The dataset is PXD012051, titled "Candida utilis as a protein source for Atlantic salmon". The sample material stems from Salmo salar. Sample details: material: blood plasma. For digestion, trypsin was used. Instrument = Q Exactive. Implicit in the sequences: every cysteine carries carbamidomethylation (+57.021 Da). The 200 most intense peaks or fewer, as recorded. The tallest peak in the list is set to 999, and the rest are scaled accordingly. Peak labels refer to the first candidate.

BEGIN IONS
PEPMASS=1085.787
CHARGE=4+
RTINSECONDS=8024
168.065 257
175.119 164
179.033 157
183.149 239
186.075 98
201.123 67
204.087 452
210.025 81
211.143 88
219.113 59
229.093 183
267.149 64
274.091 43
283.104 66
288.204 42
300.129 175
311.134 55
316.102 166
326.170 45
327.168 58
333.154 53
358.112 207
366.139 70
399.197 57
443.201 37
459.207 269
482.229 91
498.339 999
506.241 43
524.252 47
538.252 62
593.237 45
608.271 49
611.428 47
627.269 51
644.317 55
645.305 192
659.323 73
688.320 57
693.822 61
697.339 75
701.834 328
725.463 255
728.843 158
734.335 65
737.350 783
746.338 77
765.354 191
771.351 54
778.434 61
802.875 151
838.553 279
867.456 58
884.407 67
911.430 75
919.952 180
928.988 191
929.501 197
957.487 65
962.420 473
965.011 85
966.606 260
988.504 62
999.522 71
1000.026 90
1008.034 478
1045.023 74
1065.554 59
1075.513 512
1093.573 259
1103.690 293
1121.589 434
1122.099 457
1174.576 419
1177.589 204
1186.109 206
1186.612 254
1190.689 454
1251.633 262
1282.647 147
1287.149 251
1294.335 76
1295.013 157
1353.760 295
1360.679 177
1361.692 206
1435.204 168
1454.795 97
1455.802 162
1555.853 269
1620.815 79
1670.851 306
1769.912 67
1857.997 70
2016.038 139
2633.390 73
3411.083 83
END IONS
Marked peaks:
- 175.119: y1
- 288.204: y2
- 498.339: y4
- 611.428: y5
- 725.463: y6
- 838.553: y7
- 966.606: y8
- 1103.690: y9
- 1190.689: y10
- 1353.760: y11
- 1454.795: y12
- 1555.853: y13
- 778.434: y13++
- 1670.851: y14
- 928.988: y16++
- 1008.034: y18++
- 1121.589: y21++
- 1186.109: y22++
- 1251.633: y23++
- 1287.149: y24++
- 1360.679: y25++
- 482.229: b5
- 645.305: b6
- 746.338: b7
- 962.420: b9
- 1075.513: b10
- 538.252: b10++
- 1174.576: b11
- 701.834: b13++
- 737.350: b14++
- 884.407: b16++
- 919.952: b17++
- 999.522: y18-NH3++
- 1177.589: y22-NH3++
- 327.168: b4-H2O
- 728.843: b14-NH3++
- 911.430: b17-NH3++
- 183.149: int. IP-CO
- 201.123: int. IS
- 211.143: int. IP
- 219.113: int. AF
- 229.093: int. NN
- 300.129: int. NNA
- 333.154: int. NAF
- 399.197: int. VNNA
- 1000.026: y18-NH3++ isotope
- 1122.099: y21++ isotope
- 1186.612: y22++ isotope
- 1455.802: y12 isotope
Top hit: ATTAHYTTDIVNNAFFAMEGGISASVDTTYSHQINIPILR [99%]
Elemental formula: C192H295N51O62S
Calculated monoisotopic mass: 4339.1219 Da
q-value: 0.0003
Neutral mass: 4339.119 Da
Order taken from the database: A1-H5, T8-D9, G20-I22, S23-A24, S25-V26, P37-I38